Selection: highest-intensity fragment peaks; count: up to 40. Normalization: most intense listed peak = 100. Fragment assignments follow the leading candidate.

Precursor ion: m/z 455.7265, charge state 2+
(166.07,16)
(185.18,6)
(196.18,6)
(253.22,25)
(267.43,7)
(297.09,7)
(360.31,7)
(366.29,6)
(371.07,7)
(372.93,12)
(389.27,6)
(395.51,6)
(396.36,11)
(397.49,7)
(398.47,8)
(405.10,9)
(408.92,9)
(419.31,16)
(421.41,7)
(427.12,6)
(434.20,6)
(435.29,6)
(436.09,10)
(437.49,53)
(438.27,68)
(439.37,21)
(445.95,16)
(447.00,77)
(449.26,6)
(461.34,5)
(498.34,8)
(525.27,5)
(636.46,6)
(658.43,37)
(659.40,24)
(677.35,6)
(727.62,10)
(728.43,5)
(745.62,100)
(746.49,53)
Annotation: 166.07: y1; 253.22: y2; 366.29: y3; 658.43: b5; 745.62: b6; 727.62: b6-H2O; 447.00: p-H2O++; 728.43: b6-H2O isotope; 746.49: b6 isotope
Interpretation: HPYFLSF
Est. probability: 95%
Alternative assignments: nothing close
Mods: none
Formula: C47H59N9O10
Precursor mass error: -0.0 ppm
Explained intensity: 47%
Bonds covered: 3 of 6
Order taken from the database: H1-F4

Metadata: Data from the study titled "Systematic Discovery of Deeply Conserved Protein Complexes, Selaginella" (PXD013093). Sample origin: Selaginella moellendorffii. The protease here was trypsin. MS/MS acquired on Orbitrap Fusion Lumos. Low-resolution MS/MS; allow 0.5 m/z on fragment masses.